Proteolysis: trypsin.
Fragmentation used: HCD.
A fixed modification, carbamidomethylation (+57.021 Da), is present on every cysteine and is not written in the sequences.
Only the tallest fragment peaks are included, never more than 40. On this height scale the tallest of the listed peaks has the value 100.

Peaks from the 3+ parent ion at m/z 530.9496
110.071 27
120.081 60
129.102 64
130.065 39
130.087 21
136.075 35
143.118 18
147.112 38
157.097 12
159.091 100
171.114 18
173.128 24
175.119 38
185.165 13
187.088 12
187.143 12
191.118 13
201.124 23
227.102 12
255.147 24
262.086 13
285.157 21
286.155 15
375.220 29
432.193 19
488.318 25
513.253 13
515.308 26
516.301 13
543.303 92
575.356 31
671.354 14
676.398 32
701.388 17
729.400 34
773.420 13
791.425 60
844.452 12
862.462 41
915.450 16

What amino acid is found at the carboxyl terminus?
Arginine, written R.

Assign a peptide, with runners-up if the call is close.
RAFPAWADTSILSR - firm

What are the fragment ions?
159.091 → imm W
543.303 → b5
120.081 → imm F
791.425 → y7
862.462 → y8
175.119 → y1
676.398 → y6
575.356 → y5
515.308 → a5
488.318 → y4
173.128 → int SI-CO
201.124 → int SI
915.450 → b8
773.420 → y7-H2O
844.452 → y8-H2O

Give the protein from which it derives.
Methylmalonate-semialdehyde/malonate-semialdehyde dehydrogenase [acylating], mitochondrial (Aldh6a1, Q9EQ20, Mus musculus), residues 88 to 101.